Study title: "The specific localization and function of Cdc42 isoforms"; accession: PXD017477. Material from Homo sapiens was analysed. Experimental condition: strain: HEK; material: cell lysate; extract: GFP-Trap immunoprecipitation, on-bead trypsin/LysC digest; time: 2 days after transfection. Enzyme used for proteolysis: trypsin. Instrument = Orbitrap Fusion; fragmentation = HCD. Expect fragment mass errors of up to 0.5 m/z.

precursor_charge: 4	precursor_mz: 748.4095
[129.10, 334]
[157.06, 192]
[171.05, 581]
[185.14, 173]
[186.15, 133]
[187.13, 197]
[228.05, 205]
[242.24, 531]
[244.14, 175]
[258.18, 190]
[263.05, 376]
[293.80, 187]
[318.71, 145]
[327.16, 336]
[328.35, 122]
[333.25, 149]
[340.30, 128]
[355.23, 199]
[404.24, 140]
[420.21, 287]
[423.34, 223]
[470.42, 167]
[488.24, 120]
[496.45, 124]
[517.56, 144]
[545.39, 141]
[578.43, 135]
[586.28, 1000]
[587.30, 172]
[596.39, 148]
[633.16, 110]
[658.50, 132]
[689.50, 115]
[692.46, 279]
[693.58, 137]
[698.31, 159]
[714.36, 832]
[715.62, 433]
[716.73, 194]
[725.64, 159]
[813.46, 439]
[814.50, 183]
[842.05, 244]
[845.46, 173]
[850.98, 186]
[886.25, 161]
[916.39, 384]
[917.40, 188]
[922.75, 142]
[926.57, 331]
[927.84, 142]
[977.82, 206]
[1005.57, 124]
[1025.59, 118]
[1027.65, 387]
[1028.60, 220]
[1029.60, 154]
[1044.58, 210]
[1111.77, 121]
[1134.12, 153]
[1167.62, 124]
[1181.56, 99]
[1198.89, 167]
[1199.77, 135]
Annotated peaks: 129.10 y1-H2O+, 171.05 b2+, 242.24 b3+, 333.25 y2+, 355.23 b4+, 423.34 y6++, 470.42 y3+, 578.43 b6-H2O+, 596.39 b6+, 698.31 y5+, 842.05 y14++ or y22+++, 845.46 y6+, 916.39 y7+, 917.40 y7+ isotope, 1005.57 b11-H2O+, 1044.58 y8+
Proposed peptide: LGALLQEAVGAREPSIDLLQAFVEHWK - confident
Modifications: none | Formula: C137H216N36O39 | Bonds covered: 10 of 26 | Organism: Homo sapiens | Residues the ladder does not order: L1-G2, L5-Q6, E7-L19, V23-E24, W26-K27